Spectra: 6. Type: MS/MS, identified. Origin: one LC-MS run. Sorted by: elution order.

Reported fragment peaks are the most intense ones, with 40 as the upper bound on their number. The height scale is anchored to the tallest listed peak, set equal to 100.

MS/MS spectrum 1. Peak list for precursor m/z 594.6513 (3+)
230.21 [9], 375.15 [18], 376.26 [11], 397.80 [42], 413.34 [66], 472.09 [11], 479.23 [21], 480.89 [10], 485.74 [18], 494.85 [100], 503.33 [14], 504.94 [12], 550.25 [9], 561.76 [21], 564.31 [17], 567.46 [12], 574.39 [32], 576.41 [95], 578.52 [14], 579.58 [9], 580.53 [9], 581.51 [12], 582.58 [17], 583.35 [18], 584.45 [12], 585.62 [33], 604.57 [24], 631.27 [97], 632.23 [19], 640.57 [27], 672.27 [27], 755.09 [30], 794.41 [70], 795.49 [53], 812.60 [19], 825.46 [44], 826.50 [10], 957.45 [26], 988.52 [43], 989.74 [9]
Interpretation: (tmt)-VPNDK(ac)YYGAQTVR
Confidence: near certain, 99%
PTMs: a TMT 6/10/11-plex tag on the N-terminus and acetylation on K5; Precursor mass error: +0.6 ppm; Explained intensity: 69%; Organism: Homo sapiens
What each peak is:
mz,ion
375.15,y3
397.80,y7 2+
413.34,b5 2+
479.23,y8 2+
494.85,b6 2+
503.33,y4
564.31,y9 2+
567.46,b7-H2O 2+
574.39,y5
576.41,b7 2+
631.27,y6
632.23,y6 M+1
640.57,b9 2+
755.09,b11 2+
794.41,y7
825.46,b5
826.50,b5 M+1
957.45,y8
988.52,b6

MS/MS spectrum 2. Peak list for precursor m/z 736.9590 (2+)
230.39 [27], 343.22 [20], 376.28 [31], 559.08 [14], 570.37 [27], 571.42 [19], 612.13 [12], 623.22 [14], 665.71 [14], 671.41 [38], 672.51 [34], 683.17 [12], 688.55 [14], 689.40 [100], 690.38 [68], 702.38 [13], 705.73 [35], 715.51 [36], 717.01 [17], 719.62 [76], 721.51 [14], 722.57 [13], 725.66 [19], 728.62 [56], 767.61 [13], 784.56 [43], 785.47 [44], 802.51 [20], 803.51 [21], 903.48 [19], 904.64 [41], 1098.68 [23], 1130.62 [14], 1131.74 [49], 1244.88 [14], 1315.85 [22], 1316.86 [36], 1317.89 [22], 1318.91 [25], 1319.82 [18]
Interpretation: (tmt)-IGK(ac)TLPSEK(tmt)
Confidence: near certain, 99%
PTMs: a TMT 6/10/11-plex tag on the N-terminus, acetylation on K3 and a TMT 6/10/11-plex tag on K9; Precursor mass error: +1.3 ppm; Explained intensity: 31%; Organism: Homo sapiens
What each peak is:
mz,ion
343.22,b1
376.28,y1
570.37,b3
671.41,b4
689.40,y4
784.56,b5
785.47,y5-NH3
802.51,y5
903.48,y6
1130.62,y8

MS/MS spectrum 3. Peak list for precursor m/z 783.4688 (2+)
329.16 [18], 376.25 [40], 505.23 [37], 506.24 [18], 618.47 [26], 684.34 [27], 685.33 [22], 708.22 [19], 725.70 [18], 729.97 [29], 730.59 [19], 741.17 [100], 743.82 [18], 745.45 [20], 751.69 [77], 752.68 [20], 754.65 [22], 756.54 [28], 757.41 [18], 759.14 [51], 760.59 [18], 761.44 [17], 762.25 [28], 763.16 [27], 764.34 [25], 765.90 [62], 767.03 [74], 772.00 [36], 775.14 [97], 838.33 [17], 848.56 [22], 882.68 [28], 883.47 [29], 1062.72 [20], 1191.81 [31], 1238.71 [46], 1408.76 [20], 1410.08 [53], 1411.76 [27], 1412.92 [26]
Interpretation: (tmt)-VNAK(ac)TYIEK(tmt)
Confidence: near certain, 98%
PTMs: a TMT 6/10/11-plex tag on the N-terminus, acetylation on K4 and a TMT 6/10/11-plex tag on K9; Precursor mass error: +0.0 ppm; Explained intensity: 13%; Organism: Homo sapiens
What each peak is:
mz,ion
329.16,b1
376.25,y1
505.23,y2
618.47,y3
684.34,b4
882.68,y5

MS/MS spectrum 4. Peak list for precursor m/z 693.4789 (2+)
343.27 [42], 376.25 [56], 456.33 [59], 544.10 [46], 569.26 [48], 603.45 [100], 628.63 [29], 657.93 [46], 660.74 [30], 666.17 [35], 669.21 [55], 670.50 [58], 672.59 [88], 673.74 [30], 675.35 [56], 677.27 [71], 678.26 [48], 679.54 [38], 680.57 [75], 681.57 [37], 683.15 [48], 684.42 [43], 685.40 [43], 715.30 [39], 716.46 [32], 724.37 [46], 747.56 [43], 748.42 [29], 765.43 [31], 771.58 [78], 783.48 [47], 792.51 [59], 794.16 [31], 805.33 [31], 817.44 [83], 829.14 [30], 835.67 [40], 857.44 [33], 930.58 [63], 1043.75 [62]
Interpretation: (tmt)-LIITLGK(ac)K(tmt)
Confidence: near certain, 99%
PTMs: a TMT 6/10/11-plex tag on the N-terminus, acetylation on K7 and a TMT 6/10/11-plex tag on K8; Precursor mass error: +0.7 ppm; Explained intensity: 35%; Organism: Homo sapiens
What each peak is:
mz,ion
343.27,b1
376.25,y1
456.33,b2
569.26,b3
603.45,y3
670.50,b4
684.42,p-H2O 2+
716.46,y4
783.48,b5
817.44,y5
930.58,y6
1043.75,y7

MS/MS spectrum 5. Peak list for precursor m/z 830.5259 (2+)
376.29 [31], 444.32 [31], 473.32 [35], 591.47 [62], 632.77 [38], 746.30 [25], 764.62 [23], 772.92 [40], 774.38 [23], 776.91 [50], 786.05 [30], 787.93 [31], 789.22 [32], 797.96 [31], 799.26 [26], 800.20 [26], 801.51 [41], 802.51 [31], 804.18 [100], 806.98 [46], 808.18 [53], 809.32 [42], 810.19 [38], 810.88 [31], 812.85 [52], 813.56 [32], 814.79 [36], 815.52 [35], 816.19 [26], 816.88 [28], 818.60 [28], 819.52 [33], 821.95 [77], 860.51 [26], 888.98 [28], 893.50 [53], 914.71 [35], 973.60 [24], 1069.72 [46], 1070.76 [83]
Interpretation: (tmt)-TLFPLIEAK(ac)K(tmt)
Confidence: near certain, 98%
PTMs: a TMT 6/10/11-plex tag on the N-terminus, acetylation on K9 and a TMT 6/10/11-plex tag on K10; Precursor mass error: -0.3 ppm; Explained intensity: 17%; Organism: Homo sapiens
What each peak is:
mz,ion
376.29,y1
444.32,b2
591.47,b3
746.30,y4
801.51,b5
914.71,b6
1069.72,y7

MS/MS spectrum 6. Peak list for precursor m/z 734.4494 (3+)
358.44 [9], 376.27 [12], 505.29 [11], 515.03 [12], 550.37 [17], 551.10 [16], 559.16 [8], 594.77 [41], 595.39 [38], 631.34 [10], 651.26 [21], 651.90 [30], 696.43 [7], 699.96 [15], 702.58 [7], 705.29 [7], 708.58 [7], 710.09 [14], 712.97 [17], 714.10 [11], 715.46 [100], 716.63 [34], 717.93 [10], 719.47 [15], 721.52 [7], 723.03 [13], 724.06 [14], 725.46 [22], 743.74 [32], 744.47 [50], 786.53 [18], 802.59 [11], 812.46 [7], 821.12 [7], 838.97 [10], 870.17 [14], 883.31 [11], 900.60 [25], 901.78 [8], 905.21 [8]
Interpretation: (tmt)-LVLGLSFSAALNAPIEK(tmt)
Confidence: very likely, 90%
PTMs: a TMT 6/10/11-plex tag on the N-terminus and a TMT 6/10/11-plex tag on K17; Precursor mass error: +1.2 ppm; Explained intensity: 52%; Organism: Homo sapiens
What each peak is:
mz,ion
358.44,y4 2+
376.27,y1
505.29,y2
515.03,b8-H2O 2+
550.37,b9-H2O 2+
594.77,b10 2+
651.90,b11 2+
715.46,y4
716.63,y4 M+1
725.46,b5
743.74,b13 2+
786.53,y5
812.46,b6
900.60,y6
901.78,y6 M+1

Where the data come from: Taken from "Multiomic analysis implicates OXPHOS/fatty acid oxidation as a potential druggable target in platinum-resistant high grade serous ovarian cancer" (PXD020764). The sample under study is from Homo sapiens. Sample conditions: material: cells; health: high grade serous ovarian cancer; extract: acetyl-lysine peptide enrichment (acetylome); multiplexed conditions: cell line pairs (platinum-sensitive and resistant), carboplatin 8 h, 24 h or vehicle, plus bridge channel. The digest was prepared with trypsin. Precursors were fragmented using CID; instrument: Orbitrap Fusion. Expect fragment mass errors of up to 0.5 m/z.